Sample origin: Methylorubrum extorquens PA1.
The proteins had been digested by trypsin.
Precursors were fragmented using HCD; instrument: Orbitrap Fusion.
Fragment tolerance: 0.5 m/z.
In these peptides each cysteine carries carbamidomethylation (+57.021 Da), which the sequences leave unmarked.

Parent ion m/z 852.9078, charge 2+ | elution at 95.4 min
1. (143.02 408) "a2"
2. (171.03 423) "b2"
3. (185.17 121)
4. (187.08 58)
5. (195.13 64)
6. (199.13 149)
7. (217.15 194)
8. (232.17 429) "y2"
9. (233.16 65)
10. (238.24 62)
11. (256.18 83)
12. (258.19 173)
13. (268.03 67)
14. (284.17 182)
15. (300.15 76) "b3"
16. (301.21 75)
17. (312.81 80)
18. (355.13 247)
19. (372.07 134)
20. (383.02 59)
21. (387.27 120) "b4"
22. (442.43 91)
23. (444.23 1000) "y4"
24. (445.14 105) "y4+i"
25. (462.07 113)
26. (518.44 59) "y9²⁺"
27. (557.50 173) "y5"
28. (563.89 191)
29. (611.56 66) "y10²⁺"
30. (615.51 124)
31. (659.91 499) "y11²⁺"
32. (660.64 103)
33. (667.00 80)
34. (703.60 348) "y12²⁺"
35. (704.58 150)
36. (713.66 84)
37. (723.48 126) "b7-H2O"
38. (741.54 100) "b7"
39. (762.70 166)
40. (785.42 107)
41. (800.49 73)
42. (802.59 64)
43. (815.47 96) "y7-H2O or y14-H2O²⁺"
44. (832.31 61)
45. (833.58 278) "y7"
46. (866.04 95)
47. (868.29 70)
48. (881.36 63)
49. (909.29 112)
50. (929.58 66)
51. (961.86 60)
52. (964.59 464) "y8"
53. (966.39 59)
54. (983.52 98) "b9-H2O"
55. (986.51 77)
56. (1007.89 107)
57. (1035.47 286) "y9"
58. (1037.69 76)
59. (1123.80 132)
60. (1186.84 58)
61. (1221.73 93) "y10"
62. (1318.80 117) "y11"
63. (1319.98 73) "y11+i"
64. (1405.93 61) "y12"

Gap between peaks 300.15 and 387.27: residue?
Taking the difference yields 87.12, in agreement with serine (S), residue mass 87.03.

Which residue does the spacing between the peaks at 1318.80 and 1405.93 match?
The distance between the peaks is 87.13, which fits the residue mass of serine (S), 87.03.

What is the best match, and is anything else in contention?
{"GLESPWAMEFLPDGR": "confident, 99%"}

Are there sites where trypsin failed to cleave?
None were missed.

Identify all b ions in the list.
b2, b3, b4 and b7.

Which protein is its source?
PQQ-dependent aldose sugar dehydrogenase (Asd), signal peptide (yliI, A0A1P8QND1), residues 90 to 104; number of other genes with the same peptide: 2.